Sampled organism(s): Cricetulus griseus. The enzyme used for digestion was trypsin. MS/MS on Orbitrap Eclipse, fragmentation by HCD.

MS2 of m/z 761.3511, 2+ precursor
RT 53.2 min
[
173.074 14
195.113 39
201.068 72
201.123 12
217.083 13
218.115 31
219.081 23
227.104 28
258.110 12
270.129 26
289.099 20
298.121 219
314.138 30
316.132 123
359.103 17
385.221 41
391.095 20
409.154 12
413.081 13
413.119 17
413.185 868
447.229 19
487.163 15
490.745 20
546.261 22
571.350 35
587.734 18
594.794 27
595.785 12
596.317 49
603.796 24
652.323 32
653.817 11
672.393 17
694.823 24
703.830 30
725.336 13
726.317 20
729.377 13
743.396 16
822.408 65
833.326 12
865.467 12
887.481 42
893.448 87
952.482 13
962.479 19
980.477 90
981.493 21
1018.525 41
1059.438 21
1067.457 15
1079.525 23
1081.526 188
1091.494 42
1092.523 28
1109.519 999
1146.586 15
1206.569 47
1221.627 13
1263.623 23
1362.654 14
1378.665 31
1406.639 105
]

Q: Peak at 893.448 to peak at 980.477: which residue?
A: Gap of 87.029 observed, consistent with residue mass 87.032 for serine (S).

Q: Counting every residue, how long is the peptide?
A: 14 amino acid residues.

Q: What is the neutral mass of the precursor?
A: M = (m/z − 1.00728) × 2 = 1520.688 Da.

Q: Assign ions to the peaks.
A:
ion	m/z
int(PP)	195.113
y2-H2O	201.068
a2	201.123
int(SE)	217.083
y2	219.081
int(PE)	227.104
y3-H2O	298.121
int(SEP)	314.138
y3	316.132
b3	385.221
y4	413.185
b8^2+	447.229
b9^2+	490.745
b10-H2O^2+	546.261
b11-H2O^2+	594.794
b5	596.317
b11^2+	603.796
b12^2+	652.323
b13-H2O^2+	694.823
b13^2+	703.830
b7	822.408
b8	893.448
a9	952.482
b9-H2O	962.479
b9	980.477
a10	1081.526
b10-H2O	1091.494
b10	1109.519
b11	1206.569
b13	1406.639

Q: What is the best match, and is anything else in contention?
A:
* VERPNPEASEPPCP, probability 0.99

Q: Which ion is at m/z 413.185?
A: The ion y4 accounts for m/z 413.185: the last 4 residues (PPCP), charge 1+.

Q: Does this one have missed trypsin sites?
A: No site was missed.